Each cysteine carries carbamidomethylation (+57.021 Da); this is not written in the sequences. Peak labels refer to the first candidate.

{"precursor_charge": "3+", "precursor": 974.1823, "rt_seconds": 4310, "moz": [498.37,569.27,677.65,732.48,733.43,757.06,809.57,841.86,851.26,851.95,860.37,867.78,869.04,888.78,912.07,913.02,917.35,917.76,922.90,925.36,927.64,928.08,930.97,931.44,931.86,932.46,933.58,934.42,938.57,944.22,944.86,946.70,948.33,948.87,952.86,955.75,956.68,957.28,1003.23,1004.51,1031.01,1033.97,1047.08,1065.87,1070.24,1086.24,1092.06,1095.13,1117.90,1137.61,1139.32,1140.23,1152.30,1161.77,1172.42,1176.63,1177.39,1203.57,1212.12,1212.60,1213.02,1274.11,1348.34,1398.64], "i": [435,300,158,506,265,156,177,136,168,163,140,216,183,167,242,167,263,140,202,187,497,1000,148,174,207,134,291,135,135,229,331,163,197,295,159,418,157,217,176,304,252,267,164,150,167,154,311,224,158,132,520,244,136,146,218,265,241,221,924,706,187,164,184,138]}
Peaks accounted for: 498.37 -> y(4); 569.27 -> y(5) +A; 732.48 -> y(6) +Y; 946.70 -> y(8) +TL; 931.44 -> b(8); 677.65 -> b(12)++; 944.86 -> b(17)++; 1095.13 -> b(20)++ +STL; 1176.63 -> b(21)++ +Y; 1212.12 -> b(22)++ +A; 1086.24 -> b(20)-H2O++; 733.43 -> y(6) isotope
Possible peptides:
1. EADM[Oxidation]VNRVPLIVTGNDFSTLYAPLIR: 90%
PTMs: oxidation on M4; Molecular formula: C130H210N34O40S; Precursor error: +3.0 ppm; Backbone bonds with an ion: 7 of 25; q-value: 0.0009

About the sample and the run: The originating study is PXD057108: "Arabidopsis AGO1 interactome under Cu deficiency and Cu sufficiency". The sample was taken from Arabidopsis thaliana. Sample conditions: strain: Col-0; material: seedlings; time: 12 days growth; extract: Strep-Tactin affinity purification of TST-AGO1 complexes. enzyme=trypsin. Spectra were recorded on Orbitrap Fusion using CID fragmentation. Fragment m/z values are accurate only to about 0.5.